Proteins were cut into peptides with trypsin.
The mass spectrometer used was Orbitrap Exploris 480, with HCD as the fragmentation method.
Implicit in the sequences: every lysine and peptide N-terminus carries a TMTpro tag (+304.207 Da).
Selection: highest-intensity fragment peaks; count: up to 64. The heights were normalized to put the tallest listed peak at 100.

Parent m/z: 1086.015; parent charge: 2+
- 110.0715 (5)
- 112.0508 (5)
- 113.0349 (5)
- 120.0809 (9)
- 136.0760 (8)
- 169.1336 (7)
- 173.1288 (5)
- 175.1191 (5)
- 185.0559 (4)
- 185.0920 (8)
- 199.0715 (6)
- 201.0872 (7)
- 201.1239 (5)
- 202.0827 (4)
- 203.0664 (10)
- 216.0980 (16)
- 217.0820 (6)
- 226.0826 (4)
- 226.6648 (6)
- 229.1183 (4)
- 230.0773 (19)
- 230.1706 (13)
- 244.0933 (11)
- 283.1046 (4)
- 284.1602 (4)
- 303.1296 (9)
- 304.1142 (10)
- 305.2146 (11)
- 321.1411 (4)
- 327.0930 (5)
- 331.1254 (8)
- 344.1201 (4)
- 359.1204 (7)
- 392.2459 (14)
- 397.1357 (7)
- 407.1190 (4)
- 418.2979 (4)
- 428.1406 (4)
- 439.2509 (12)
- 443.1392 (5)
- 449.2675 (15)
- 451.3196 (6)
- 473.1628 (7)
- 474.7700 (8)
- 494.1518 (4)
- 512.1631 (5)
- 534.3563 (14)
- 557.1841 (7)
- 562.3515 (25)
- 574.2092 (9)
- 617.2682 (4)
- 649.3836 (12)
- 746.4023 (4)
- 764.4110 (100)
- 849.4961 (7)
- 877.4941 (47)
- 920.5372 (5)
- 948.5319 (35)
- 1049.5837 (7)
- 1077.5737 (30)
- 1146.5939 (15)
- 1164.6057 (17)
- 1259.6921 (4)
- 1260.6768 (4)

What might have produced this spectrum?
SGLSDLAESLTNDNETNS, very strong

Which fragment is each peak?
764.4110 b5, 877.4941 b6, 948.5319 b7, 1077.5737 b8, 562.3515 b3, 230.0773 int. ND, 1164.6057 b9, 216.0980 int. TN, 1146.5939 b9-H2O, 449.2675 b2, 392.2459 b1, 534.3563 a3, 649.3836 b4, 244.0933 int. NE, 305.2146 tag ion, 203.0664 y2-NH3, 304.1142 y3-NH3, 303.1296 y3-H2O, 331.1254 int. TND, 201.0872 int. AE, 849.4961 a6, 359.1204 int. DNE, 473.1628 int. NDNE, 1049.5837 a8, 199.0715 int. ES-H2O, 217.0820 int. ES, 173.1288 int. LS-CO, 920.5372 a7, 201.1239 int. LS, 226.0826 int. NE-H2O, 202.0827 y2-H2O, 746.4023 b5-H2O, 344.1201 int. NDN, 229.1183 int. DL, 321.1411 y3

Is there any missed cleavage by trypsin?
No missed cleavages.